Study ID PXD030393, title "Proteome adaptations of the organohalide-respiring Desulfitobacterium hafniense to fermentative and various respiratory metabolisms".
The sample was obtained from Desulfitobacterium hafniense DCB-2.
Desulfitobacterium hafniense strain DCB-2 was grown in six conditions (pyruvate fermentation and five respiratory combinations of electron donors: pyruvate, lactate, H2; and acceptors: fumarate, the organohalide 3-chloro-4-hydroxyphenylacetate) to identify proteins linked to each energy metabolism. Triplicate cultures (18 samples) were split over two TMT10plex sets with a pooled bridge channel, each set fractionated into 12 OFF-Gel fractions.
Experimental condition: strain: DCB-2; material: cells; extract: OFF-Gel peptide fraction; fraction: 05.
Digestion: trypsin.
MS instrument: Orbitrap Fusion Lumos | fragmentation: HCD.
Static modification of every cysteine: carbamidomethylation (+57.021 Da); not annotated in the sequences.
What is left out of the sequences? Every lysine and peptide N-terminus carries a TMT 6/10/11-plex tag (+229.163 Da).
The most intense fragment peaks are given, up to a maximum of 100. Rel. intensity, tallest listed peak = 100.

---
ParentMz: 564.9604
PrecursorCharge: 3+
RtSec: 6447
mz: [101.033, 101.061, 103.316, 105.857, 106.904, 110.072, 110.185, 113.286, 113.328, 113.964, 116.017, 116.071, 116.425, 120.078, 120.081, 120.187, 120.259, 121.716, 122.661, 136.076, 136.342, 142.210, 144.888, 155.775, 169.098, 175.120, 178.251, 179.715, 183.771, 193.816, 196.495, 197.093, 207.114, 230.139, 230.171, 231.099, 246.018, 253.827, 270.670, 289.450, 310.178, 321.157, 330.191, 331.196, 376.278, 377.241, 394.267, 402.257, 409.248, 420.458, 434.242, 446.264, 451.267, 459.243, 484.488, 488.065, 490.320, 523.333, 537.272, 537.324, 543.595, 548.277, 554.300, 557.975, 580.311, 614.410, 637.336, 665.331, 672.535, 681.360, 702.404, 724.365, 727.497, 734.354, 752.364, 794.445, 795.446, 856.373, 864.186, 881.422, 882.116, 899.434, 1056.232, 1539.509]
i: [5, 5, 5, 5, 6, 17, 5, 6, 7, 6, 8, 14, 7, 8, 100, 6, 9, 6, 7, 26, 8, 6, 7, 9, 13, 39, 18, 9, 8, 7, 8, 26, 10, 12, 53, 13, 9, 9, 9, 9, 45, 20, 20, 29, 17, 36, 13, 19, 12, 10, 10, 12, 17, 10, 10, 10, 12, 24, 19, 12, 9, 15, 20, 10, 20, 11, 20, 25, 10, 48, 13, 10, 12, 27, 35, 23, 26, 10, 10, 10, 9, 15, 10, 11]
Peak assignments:
175.12	y1+
451.27	y3+
580.31	y4+
681.36	y5+
794.45	y6+
377.24	b1+
537.27	b2+
665.33	b3+
752.36	b4+
899.43	b5+
321.16	y2-NH3+
434.24	y3-NH3+
734.35	b4-H2O+
881.42	b5-H2O+
637.34	a3+
724.37	a4+
120.08	immonium F
136.08	immonium Y
230.17	tag ion
Hits:
#1 FCQSFITELYR, 0.99
Modifications: only the fixed ones
Monoisotopic mass: 1691.8544 Da
Mass error: +2.9 ppm
Share of listed intensity explained: 42%
Bond coverage: 9 of 10
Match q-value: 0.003
Observed mass: 1691.859 Da
Order not fixed by the main ion series: L9-Y10